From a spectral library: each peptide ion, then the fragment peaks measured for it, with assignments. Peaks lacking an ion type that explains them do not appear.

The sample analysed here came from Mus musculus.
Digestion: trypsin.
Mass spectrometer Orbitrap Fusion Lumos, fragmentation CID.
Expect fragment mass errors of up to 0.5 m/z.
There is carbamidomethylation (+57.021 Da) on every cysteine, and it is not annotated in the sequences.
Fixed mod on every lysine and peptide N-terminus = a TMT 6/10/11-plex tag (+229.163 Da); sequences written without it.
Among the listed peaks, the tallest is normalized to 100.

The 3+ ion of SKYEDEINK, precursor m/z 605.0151
337.7 2 b2++
376.2 6 y1+
377.2 2 y1+ M+1
473.2 3 y2-NH3+
484.0 13 b4++
490.3 14 y2+
491.2 4 y2+ M+1
541.5 100 b5++
596.7 4 b6-H2O++
599.3 10 prec-H2O+++
662.6 12 b7++
714.4 3 y4-H2O+
715.4 1 y4-H2O+ M+1
719.7 8 b8++
732.4 23 y4+
733.4 14 y4+ M+1
749.1 3 y8++
847.4 4 y5+
Posterior probability: 0.99

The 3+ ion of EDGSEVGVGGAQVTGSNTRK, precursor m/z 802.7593
359.2 10 b1+
376.3 14 y1+
474.3 37 b2+
475.1 10 b2+ M+1
546.3 15 y8++
674.5 11 y11++
702.9 30 y12++
747.3 33 b5+
748.3 10 b5+ M+1
752.6 12 y13++
772.1 16 y14-H2O++
780.9 39 y14++
830.4 31 y15++ or b16++
846.4 18 b6+
847.4 8 b6+ M+1
891.6 11 y6+
895.1 12 y16++
903.4 25 b7+
904.5 18 b7+ M+1
967.2 100 y18++
975.6 17 y7-NH3+
992.5 30 y7+
993.6 14 y7+ M+1
1002.5 20 b8+
1003.4 9 b8+ M+1
1024.7 35 y19++
1059.5 11 b9+
1091.5 13 y8+
1116.5 28 b10+
1117.6 18 b10+ M+1
1187.5 8 b11+
1315.6 8 b12+
1404.8 10 y12+
Posterior probability: 0.99

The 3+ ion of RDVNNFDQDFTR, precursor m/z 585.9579
251.1 9 b2++
357.7 6 b4++
414.8 13 b5++
423.2 39 y3+
424.2 6 y3+ M+1
484.2 8 b2-NH3+
545.9 100 b7++
580.3 13 prec-H2O+++
649.2 7 y5-NH3+
666.2 39 y5+
667.4 93 b9++
741.0 14 b10++
781.3 12 y6+
791.6 13 b11++
928.3 8 y7+
Posterior probability: 0.99

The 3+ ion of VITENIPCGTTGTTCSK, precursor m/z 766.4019
376.3 10 y1+
450.3 9 b6++
463.3 19 y2+
571.5 3 y9++
623.3 22 y3+
624.3 4 y3+ M+1
690.9 66 y11-H2O++
699.7 94 y11++
724.4 10 y4+
727.8 8 b12-H2O++
786.5 11 b5+
825.4 9 y5+
829.1 30 b14-H2O++
882.4 11 y6+
899.5 100 b6+
900.5 35 b6+ M+1
909.1 9 b15-H2O++
965.5 3 y7-H2O+
983.4 9 y7+
1156.6 5 b8+
Posterior probability: 0.99

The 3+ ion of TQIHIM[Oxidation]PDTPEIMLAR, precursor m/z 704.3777
341.3 23 y3-H2O+
355.3 63 b4++
411.8 32 b5++
459.2 20 b2+
485.3 94 b6++
562.9 7 y10-H2O++
572.3 50 b3+
573.3 10 b3+ M+1
591.4 19 b8++
603.3 10 y5+
645.5 9 y11++
681.5 26 b10-H2O++ or a4+
709.3 13 b4+
755.0 7 b11++
811.4 13 b12++ or y7-H2O+
822.5 17 b5+
829.4 28 y7+
830.6 11 y7+ M+1
930.5 22 y8+
931.6 11 y8+ M+1
1045.5 7 y9+
1142.6 100 y10+
1143.5 35 y10+ M+1
1289.6 8 y11+
Posterior probability: 0.99